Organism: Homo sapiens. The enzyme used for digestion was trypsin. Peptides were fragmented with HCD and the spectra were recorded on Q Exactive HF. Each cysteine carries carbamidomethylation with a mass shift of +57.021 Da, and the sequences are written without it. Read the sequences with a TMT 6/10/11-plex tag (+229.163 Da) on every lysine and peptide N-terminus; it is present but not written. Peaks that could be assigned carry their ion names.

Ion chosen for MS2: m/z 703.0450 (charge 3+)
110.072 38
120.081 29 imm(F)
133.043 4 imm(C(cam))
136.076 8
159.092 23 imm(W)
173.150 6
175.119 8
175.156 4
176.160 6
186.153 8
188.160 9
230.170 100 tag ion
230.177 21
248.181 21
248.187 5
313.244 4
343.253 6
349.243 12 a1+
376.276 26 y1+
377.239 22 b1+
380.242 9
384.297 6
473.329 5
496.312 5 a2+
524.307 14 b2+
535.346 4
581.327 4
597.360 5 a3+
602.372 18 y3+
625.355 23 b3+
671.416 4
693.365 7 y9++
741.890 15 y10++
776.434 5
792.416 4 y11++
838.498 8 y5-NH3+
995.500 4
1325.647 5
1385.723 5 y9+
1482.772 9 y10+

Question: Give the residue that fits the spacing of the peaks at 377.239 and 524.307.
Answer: Here the gap is 147.068, a match for phenylalanine (F) with its residue mass of 147.068.

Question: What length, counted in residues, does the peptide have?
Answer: Its length is 13 residues.

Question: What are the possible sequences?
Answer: FFTPPSCWPRPEK
Posterior probability: 99%

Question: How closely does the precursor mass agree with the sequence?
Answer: The calculated m/z equals 703.0448; accordingly, the error equals +0.2 ppm.